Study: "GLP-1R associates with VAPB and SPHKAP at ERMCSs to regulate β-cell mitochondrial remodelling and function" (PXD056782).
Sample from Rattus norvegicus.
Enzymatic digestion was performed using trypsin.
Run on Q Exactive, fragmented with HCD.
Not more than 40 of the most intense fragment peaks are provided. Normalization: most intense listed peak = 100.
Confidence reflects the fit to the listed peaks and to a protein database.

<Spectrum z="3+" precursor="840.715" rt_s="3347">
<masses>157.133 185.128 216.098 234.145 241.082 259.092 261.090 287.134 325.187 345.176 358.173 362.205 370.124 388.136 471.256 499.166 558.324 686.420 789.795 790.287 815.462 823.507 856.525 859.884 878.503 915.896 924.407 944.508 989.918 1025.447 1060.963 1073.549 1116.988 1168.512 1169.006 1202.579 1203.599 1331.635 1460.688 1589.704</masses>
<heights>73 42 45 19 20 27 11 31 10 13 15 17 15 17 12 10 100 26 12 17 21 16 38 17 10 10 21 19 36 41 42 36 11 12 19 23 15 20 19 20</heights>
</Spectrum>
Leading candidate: ALSQAAMEEEEEEEEEKPVQSK
How sure: 99%
Modifications: none
Elemental formula: C103H166N26O45S
Calculated mass: 2519.1221 Da
Share of listed intensity explained: 87%
Cleavages seen: 17 of 21
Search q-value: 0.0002
Protein: Ribosomal RNA processing 12 (Rrp12, M0R3M8)
Protein positions: 1050-1071
Precursor neutral mass: 2519.123 Da
Residues the ladder does not order: A1-L2, S3-Q4, P18-V19, S21-K22
Assigned peaks: 558.324 y5, 157.133 a2, 216.098 internal SQ, 1060.963 y18²⁺, 185.128 b2, 1025.447 y17²⁺, 1073.549 y9, 989.918 y16²⁺, 287.134 internal SQA, 259.092 internal EE, 686.420 y6, 1202.579 y10, 815.462 y7, 924.407 y15²⁺, 1589.704 y13, 1331.635 y11, 241.082 internal EE-H2O, 1169.006 y20²⁺ iso1, 1460.688 y12, 234.145 y2, 944.508 y8, 859.884 y14²⁺, 362.205 y3, 388.136 internal EEE, 370.124 internal EEE-H2O, 358.173 internal SQAA, 345.176 y3-NH3, 1168.512 y20²⁺, 471.256 b5, 261.090 internal ME, 325.187 internal PVQ, 915.896 y15-NH3²⁺